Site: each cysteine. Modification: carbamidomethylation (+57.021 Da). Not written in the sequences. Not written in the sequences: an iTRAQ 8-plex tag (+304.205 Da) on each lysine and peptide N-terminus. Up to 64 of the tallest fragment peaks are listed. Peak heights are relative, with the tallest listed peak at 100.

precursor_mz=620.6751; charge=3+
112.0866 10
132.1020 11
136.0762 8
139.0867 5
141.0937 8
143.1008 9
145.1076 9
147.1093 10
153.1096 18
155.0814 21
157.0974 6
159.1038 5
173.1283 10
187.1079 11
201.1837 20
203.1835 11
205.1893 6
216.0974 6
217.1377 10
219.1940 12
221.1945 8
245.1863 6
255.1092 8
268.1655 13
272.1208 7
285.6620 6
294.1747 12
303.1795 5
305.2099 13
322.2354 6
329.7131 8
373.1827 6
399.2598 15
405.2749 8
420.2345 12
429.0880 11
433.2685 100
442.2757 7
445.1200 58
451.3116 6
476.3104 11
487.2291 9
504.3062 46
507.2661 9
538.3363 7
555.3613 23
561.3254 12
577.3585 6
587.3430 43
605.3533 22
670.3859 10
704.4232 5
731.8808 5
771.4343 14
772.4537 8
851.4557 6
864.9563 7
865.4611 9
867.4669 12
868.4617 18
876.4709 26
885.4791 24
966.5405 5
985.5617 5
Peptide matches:
* QATVGDVNTDRPGLL, probability 0.99
PTMs: only the fixed ones | Calculated mass: 1859.0055 Da | Matched intensity: 60% | Bonds covered: 12 of 14 | Neutral mass: 1859.003 Da | Termini: one end was not made by the enzyme | Residues whose order the peaks leave open: G5-D6, P12-G13
Interpreted peaks: Imm-R-NH3 (112.0866) | y1 (132.1020) | internal PG (155.0814) | internal VG (157.0974) | internal NT (216.0974) | y2 (245.1863) | internal PGL (268.1655) | internal VGD (272.1208) | intact tag (305.2099) | internal TDR (373.1827) | y4 (399.2598) | a1 (405.2749) | b1 (433.2685) | a2 (476.3104) | internal NTDR (487.2291) | b2 (504.3062) | y5-NH3 (538.3363) | y5 (555.3613) | a3 (577.3585) | b3-H2O (587.3430) | b3 (605.3533) | y6 (670.3859) | b4 (704.4232) | y7 (771.4343) | b14++ (864.9563) | b14++ iso1 (865.4611) | y8-H2O (867.4669) | y8-NH3 (868.4617) | b6 (876.4709) | y8 (885.4791) | y9-H2O (966.5405)

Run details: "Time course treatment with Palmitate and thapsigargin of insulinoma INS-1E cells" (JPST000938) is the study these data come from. The sample under study is from Rattus rattus. Proteins were subjected to digestion with trypsin. The instrument in this experiment was LTQ Orbitrap Velos; ions were fragmented by HCD.